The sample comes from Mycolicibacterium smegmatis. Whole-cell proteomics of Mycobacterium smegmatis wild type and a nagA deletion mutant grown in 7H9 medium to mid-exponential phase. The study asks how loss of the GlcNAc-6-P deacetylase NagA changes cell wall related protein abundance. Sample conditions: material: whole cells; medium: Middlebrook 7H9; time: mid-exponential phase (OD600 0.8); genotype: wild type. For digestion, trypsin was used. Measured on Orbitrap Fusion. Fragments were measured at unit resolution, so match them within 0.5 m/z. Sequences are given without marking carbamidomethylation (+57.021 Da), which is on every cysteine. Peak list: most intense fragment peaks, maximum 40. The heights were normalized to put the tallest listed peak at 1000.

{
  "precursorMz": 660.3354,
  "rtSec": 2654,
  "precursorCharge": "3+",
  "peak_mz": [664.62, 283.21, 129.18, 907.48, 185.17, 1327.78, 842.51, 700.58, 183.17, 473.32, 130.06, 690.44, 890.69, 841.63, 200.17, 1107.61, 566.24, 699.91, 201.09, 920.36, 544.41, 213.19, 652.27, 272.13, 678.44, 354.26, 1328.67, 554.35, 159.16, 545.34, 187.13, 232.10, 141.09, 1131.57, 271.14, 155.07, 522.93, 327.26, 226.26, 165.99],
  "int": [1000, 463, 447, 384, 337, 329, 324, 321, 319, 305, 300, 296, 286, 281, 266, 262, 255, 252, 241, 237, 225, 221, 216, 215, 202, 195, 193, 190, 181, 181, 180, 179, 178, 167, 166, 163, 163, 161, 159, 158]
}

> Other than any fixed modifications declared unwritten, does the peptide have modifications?
No, none.

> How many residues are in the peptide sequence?
The peptide has 19 residues.

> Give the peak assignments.
690.44 [y(6)] | 907.48 [y(8)] | 522.93 [y(9)^2] | 1131.57 [y(10)] | 566.24 [y(10)^2] | 1327.78 [y(12)] | 664.62 [y(12)^2] | 699.91 [y(13)^2] | 890.69 [y(17)^2] | 200.17 [b(2)] | 354.26 [b(4)] | 652.27 [b(7)] | 183.17 [b(2)-NH3] | 1328.67 [y(12) iso1]

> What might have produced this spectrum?
  AQPGQVAPVSHGCPSALFR [0.99]

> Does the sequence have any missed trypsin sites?
No site was missed.